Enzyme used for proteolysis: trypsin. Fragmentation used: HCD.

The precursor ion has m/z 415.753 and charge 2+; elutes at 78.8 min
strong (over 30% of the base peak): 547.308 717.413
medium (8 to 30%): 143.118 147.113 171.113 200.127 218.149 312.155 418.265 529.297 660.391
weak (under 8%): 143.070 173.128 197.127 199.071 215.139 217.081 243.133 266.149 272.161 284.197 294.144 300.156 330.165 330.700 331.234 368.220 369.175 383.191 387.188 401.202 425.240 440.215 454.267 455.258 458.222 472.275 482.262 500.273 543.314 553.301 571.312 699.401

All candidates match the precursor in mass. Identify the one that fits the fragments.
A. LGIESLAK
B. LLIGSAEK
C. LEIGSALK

A
Looking at matched b and y ions, we get 11 for A, 2 for B and 7 for C.

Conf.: 0.99
Peak labels: 147.113 -> y1, 218.149 -> y2, 331.234 -> y3, 418.265 -> y4, 547.308 -> y5, 660.391 -> y6, 330.700 -> y6++, 717.413 -> y7, 171.113 -> b2, 284.197 -> b3, 500.273 -> b5, 529.297 -> y5-H2O, 699.401 -> y7-H2O, 482.262 -> b5-H2O, 143.118 -> a2, 472.275 -> a5, 199.071 -> int. ES-H2O, 215.139 -> int. IE-CO, 217.081 -> int. ES, 243.133 -> int. IE, 272.161 -> int. SLA, 300.156 -> int. GIE, 312.155 -> int. IES-H2O, 330.165 -> int. IES, 387.188 -> int. GIES, 401.202 -> int. ESLA